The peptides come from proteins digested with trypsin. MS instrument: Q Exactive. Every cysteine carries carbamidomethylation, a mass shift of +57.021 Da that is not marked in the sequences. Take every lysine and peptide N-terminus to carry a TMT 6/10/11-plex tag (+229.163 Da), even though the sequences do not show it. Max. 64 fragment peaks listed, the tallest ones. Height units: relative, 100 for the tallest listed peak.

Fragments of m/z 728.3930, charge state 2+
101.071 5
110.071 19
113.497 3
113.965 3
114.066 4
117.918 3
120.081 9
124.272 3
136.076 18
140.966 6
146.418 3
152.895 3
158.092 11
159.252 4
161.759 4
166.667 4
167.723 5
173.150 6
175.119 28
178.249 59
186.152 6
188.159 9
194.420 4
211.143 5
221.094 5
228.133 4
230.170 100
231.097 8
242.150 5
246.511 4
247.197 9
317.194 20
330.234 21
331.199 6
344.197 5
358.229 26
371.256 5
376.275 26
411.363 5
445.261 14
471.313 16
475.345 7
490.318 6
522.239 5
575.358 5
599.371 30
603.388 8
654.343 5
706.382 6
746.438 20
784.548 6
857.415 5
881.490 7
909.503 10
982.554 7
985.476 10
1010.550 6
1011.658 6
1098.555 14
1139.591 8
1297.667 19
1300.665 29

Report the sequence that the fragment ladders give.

The precursor at m/z 728.3930 with charge 2+ has a neutral mass of 1454.771 Da.

y series, read from the C-terminus, beginning at water plus a proton (19.018):
y1 175.119: +156.101 = R
y3 317.194: +142.075 = a gap consistent with A + A
y(n) 857.415: +540.221 = a stretch of undetermined residues
y(n) 985.476: +128.061 = Q
y(n) 1098.555: +113.079 = L/I
Subtracting the last y ion from MH+: 357.22 = Q with the terminal +229.16

Take a proton (1.007) as the start and read the b series from the N-terminus:
b1 358.229: +357.222 = Q with the terminal +229.16
b2 471.313: +113.084 = L/I
b3 599.371: +128.058 = Q
b4 746.438: +147.067 = F
b5 909.503: +163.065 = Y
b6 1010.550: +101.047 = T
b7 1139.591: +129.041 = E
Step from the final b ion to the whole peptide (MH+ - H2O): 298.18 = a stretch of undetermined residues

Sequence with mass gaps: QLQFYTE[142.075 Da]R. L is written for L/I.

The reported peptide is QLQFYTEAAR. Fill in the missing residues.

AA weighs 142.074, for the gap of 142.075.
Total: 1454.772 Da calculated, 1454.771 Da from the precursor.

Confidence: very high, 99%
Matched peaks: 101.071 = imm Q, 120.081 = imm F, 136.076 = imm Y, 158.092 = y1-NH3, 175.119 = y1, 230.170 = cleaved tag, 317.194 = y3, 330.234 = a1, 358.229 = b1, 471.313 = b2, 599.371 = b3, 746.438 = b4, 857.415 = y7, 909.503 = b5, 982.554 = a6, 985.476 = y8, 1010.550 = b6, 1098.555 = y9, 1139.591 = b7